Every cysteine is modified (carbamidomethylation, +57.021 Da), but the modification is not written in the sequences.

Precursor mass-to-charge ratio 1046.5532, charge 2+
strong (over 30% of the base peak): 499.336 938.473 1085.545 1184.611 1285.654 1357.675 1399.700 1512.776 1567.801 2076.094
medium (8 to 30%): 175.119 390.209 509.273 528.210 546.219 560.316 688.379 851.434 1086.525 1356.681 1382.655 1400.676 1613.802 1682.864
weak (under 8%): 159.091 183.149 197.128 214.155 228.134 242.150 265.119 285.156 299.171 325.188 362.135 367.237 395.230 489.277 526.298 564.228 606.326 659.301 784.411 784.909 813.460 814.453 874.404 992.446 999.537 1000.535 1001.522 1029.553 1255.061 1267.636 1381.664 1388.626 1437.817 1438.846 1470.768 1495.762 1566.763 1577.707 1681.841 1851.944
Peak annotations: 175.119 (y1 +R), 499.336 (y4 +PVK), 813.460 (y8), 999.537 (y9 +W), 1356.681 (y12 +PME), 242.150 (b2 +QI), 299.171 (b3 +G), 526.298 (b5 +IN), 395.230 (b4-NH3), 509.273 (b5-NH3), 606.326 (b6-NH3), 214.155 (a2), 159.091 (imm W)
Top hit: QIGINPLPMEWGAADPVKR
Estimated probability: 90%
Not ruled out: none close
PTMs: none
Formula: C94H150N26O26S
Calculated monoisotopic mass: 2091.0935 Da
Precursor error: -0.8 ppm
Cleavages seen: 8 of 18
Neutral mass: 2091.092 Da

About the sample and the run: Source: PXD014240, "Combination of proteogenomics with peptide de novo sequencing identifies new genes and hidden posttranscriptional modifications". The biological material was derived from Sordaria macrospora. Proteolysis: trypsin.